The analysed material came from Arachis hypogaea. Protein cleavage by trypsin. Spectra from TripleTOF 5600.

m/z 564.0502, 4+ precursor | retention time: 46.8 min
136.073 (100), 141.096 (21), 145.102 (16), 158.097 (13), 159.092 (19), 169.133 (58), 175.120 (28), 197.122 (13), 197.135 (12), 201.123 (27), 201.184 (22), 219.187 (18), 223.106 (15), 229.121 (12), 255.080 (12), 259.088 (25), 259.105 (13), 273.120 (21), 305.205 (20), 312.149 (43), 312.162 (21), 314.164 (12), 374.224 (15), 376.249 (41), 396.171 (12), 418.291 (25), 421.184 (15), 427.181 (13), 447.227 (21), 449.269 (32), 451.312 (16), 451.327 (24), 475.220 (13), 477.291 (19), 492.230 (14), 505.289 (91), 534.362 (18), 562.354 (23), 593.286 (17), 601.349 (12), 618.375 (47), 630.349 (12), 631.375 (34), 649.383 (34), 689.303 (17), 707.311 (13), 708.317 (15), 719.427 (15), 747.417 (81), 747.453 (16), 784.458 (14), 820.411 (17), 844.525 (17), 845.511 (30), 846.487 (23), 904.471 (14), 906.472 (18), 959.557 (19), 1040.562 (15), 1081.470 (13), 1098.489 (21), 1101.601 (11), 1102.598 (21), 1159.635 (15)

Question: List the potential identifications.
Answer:
* [+304.2054]-AEIEVIPVDYINTAMDR (near certain, 99%)

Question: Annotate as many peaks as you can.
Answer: 136.073 is Y immonium, 175.120 is y1+, 273.120 is y2-NH3+, 376.249 is b1+, 421.184 is y3+, 475.220 is PVDY internal, 477.291 is a2+, 492.230 is y4+, 505.289 is b2+, 618.375 is b3+, 689.303 is y6-H2O+, 707.311 is y6+, 719.427 is a4+, 747.417 is b4+, 820.411 is y7+, 846.487 is b5+, 959.557 is b6+, 1081.470 is y9-NH3+, 1098.489 is y9+

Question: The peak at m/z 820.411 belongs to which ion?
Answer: m/z 820.411 = y7+; the last 7 residues (INTAMDR), charge 1+.